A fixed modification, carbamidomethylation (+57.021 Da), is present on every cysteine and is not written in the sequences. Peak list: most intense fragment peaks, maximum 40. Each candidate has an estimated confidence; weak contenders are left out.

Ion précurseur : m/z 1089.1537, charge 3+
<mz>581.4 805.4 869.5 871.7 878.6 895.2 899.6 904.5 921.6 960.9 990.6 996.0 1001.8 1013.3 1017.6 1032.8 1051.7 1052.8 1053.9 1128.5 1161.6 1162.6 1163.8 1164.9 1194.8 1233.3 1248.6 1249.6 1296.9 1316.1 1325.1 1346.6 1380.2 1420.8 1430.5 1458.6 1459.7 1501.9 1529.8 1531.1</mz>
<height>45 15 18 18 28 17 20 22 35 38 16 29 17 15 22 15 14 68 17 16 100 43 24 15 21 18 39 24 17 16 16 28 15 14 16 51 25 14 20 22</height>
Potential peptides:
- VYPGEQYTYMLLATEEQSPGEGDGNCVTR isolated at M+1	60%
- VYPGEQYTYMLLATEEQ[Deamidated]SPGEGDGNCVTR	15%
- VYPGEQ[Deamidated]YTYMLLATEEQSPGEGDGNCVTR	10%
Protein match: Ceruloplasmin (CP, P00450)
Location: 149-177
Peak annotations (best match):
| m/z | ion |
|---|---|
| 878.6 | y8 |
| 1161.6 | y11 |
| 581.4 | y11 2+ |
| 1248.6 | y12 |
| 960.9 | y18 2+ |
| 1501.9 | y27 2+ |
| 1458.6 | b12 |
| 1529.8 | b13 |
| 1052.8 | b18 2+ |
| 990.6 | y9-NH3 |
| 895.2 | y17-H2O 2+ |
| 871.7 | b15-H2O 2+ |
| 1162.6 | y11 iso1 |
| 1249.6 | y12 iso1 |
| 1459.7 | b12 iso1 |

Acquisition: Material from Homo sapiens was analysed. Conditions of this sample: material: blood plasma, immunodepleted of 14 abundant proteins. Protein digestion was performed with trypsin. Instrument: LTQ Orbitrap Elite, CID. Fragment tolerance: 0.5 m/z.